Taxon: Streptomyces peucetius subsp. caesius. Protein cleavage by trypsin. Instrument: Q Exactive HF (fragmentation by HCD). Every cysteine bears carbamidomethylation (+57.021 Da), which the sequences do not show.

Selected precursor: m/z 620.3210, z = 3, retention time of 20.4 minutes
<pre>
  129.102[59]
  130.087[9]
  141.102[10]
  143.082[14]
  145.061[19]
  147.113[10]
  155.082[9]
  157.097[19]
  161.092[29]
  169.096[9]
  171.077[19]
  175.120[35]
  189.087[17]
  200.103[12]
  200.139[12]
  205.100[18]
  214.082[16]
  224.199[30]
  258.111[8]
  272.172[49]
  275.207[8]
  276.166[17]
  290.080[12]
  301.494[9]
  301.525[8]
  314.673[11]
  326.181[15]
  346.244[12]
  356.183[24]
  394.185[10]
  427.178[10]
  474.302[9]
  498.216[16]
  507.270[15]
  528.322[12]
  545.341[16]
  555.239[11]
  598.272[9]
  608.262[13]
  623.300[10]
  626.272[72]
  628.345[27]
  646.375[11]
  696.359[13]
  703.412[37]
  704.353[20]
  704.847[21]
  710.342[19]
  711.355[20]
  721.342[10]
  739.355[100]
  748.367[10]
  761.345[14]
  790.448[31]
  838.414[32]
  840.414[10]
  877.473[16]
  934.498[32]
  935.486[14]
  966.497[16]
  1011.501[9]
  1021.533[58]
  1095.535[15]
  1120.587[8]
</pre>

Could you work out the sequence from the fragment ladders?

The precursor appears at m/z 620.3210 with charge 3+; its neutral mass is 1857.941 Da.

From the C-terminus, the y series, with water plus one proton (19.018) as its origin:
y1 147.113: +128.095 = K
y2 275.207: +128.094 = K
y3 346.244: +71.037 = A
y4 474.302: +128.058 = Q
y5 545.341: +71.039 = A
y7 703.412: +158.071 = a gap that fits A + S, or G + T (order open)
y8 790.448: +87.036 = S
y9 877.473: +87.025 = S
y10 934.498: +57.025 = G
y11 1021.533: +87.035 = S
y12 1120.587: +99.054 = V
Step from the last y ion to MH+: 738.36 = an unassigned stretch

b ladder as read from the N-terminus, with a proton (1.007) as the base:
b 427.178: +426.171 = an unassigned stretch
b 498.216: +71.038 = A
b 555.239: +57.023 = G
b 626.272: +71.033 = A
b 739.355: +113.083 = L/I
b 838.414: +99.059 = V

So far the sequence reads <426.171>AGALVSGSS<158.071>AQAKK, with masses in place of the unread parts. Read L as L or I.

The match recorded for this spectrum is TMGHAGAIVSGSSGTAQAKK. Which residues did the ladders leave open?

426.171 Da is TMGH, whose residues add up to 426.169.
158.071 Da is GT, whose residues add up to 158.069.
The whole peptide comes to 1857.937 Da, against 1857.941 measured.

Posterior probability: 0.99
Ions assigned:
129.102 → y1-H2O
130.087 → y1-NH3
145.061 → int SG
147.113 → y1
200.103 → int AQ
200.139 → int AK
205.100 → a2
275.207 → y2
346.244 → y3
427.178 → b4
474.302 → y4
498.216 → b5
528.322 → y5-NH3
545.341 → y5
555.239 → b6
598.272 → b14-H2O^2
608.262 → b7-H2O
626.272 → b7
703.412 → y7
721.342 → b8-H2O
739.355 → b8
790.448 → y8
838.414 → b9
877.473 → y9
934.498 → y10
1021.533 → y11
1120.587 → y12